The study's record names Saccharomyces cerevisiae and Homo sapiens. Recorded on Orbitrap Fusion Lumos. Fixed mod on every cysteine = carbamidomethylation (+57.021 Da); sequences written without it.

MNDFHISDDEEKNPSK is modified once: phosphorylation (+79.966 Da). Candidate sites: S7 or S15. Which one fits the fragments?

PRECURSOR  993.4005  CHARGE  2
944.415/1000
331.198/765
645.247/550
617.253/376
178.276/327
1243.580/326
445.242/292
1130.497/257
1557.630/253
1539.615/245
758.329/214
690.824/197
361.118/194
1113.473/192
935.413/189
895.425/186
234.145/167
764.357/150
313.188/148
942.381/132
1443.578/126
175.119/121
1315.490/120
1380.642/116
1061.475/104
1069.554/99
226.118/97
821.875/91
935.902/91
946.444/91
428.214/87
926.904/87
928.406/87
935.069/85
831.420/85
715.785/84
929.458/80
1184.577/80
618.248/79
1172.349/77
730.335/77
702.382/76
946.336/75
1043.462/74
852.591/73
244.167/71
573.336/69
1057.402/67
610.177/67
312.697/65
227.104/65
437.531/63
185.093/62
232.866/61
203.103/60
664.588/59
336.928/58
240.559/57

y2 at 234.145, y3 at 331.198 and y4 at 445.242 can be matched with the modification on S7, but not with it on S15. The position is S7, as in MNDFHIS(ph)DDEEKNPSK.

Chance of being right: 0.99
Matched peaks: 185.093 int. PS; 234.145 y2; 313.188 y3-H2O; 331.198 y3; 361.118 b3; 428.214 y4-NH3; 445.242 y4; 573.336 y5; 617.253 a5; 618.248 a5 isotope; 645.247 b5; 690.824 y12-H3PO4 2+; 702.382 y6; 730.335 a6; 758.329 b6; 764.357 y13-H3PO4 2+; 821.875 y14-H3PO4 2+; 831.420 y7; 942.381 b8-H3PO4; 944.415 precursor-H3PO4 2+; 946.444 y8; 1043.462 y9-H2O; 1057.402 b9-H3PO4; 1061.475 y9; 1130.497 y10-H3PO4; 1243.580 y11-H3PO4; 1315.490 b11-H3PO4; 1380.642 y12-H3PO4; 1443.578 b12-H3PO4; 1557.630 b13-H3PO4